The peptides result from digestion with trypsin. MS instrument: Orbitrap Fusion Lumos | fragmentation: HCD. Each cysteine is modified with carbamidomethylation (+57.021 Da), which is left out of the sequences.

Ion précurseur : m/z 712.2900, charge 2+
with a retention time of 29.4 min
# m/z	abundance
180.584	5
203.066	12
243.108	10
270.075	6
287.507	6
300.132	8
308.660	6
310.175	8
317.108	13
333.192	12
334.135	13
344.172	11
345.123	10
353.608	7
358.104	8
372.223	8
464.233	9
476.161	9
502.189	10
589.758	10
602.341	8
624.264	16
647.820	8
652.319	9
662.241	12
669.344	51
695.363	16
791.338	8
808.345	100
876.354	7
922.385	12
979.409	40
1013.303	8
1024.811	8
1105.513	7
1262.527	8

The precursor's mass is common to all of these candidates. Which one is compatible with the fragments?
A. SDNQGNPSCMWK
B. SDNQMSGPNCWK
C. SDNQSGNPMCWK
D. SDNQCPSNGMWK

A, peptide SDNQGNPSCMWK.

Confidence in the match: 99%
Fragment assignments: 203.066: b2; 243.108: internal NQ; 300.132: internal NQG; 317.108: b3; 333.192: y2; 345.123: internal PSC; 464.233: y3; 476.161: internal PSCM; 502.189: b5; 624.264: y4; 662.241: internal PSCMW; 808.345: y6; 922.385: y7; 979.409: y8